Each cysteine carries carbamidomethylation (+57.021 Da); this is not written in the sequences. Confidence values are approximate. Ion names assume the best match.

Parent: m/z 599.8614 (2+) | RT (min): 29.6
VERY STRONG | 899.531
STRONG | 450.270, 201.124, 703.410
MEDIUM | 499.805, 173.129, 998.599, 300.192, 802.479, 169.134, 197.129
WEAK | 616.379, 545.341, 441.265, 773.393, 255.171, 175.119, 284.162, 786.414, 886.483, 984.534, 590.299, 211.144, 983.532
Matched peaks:
  175.119 y1
  545.341 y5
  616.379 y6
  703.410 y7
  802.479 y8
  899.531 y9
  450.270 y9++
  998.599 y10
  499.805 y10++
  201.124 b2
  300.192 b3
  441.265 y9-H2O++
  173.129 a2
  169.134 internal VP-CO
  197.129 internal VP
  284.162 internal PVS
Putative IDs:
- TVVPVSASVLAR: 0.99
Mods: none | Elemental formula: C53H95N15O16 | Monoisotopic mass: 1197.7081 Da | Precursor error: +0.1 ppm | Bonds covered: 7 of 11 | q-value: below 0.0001 | Species: Ferrimicrobium acidiphilum | Measured neutral mass: 1197.708 Da | Residues whose order the peaks leave open: T1-V2, S8-A11

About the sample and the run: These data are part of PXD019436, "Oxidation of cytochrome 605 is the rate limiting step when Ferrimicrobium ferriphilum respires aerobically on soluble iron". The sample material stems from Ferrimicrobium acidiphilum DSM 19497. Cleavage enzyme: trypsin. These are HCD spectra acquired on Orbitrap Fusion.